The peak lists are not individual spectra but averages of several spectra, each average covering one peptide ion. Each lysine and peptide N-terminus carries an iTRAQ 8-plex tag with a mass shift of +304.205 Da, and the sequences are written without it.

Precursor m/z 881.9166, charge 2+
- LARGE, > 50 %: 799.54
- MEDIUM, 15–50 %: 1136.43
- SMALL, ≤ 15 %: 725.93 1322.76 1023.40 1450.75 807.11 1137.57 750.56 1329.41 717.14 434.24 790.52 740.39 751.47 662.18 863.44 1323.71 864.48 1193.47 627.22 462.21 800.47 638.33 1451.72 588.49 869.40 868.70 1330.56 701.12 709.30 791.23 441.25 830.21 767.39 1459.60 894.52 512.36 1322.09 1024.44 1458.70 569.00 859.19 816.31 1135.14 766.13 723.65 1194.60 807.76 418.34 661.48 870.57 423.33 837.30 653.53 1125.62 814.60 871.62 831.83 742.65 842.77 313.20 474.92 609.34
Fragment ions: y(2)+ 313.20; b(1)+ 434.24; y(3)+ 441.25; y(5)+ 627.22; b(3)+ 638.33; b(4)+ 709.30; y(6)+ 740.39; y(7)+ 869.40; y(7)+ isotope 870.57; b(6)+ 894.52; b(7)+ 1023.40; b(7)+ isotope 1024.44; b(8)+ 1136.43; b(8)+ isotope 1137.57; b(9)+ 1193.47; b(9)+ isotope 1194.60; b(10)+ 1322.76; b(10)+ isotope 1323.71; y(12)+ 1329.41; y(12)+ isotope 1330.56; b(11)+ 1450.75; b(11)+ isotope 1451.72
Call: EGM[+15.9949]AGQELGEQFF [0.99]
Calculated mass: 1761.8187 Da; Intensity explained: 33%; Bond coverage: 9 of 12; Source protein: Divinyl chlorophyllide a 8-vinyl-reductase, chloroplastic (DVR, Q1H537); Location: 405-417; Organism: Arabidopsis thaliana

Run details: The sample was obtained from Arabidopsis thaliana. Precursors were fragmented using CID. MS2 resolution: low (0.5 m/z tolerance).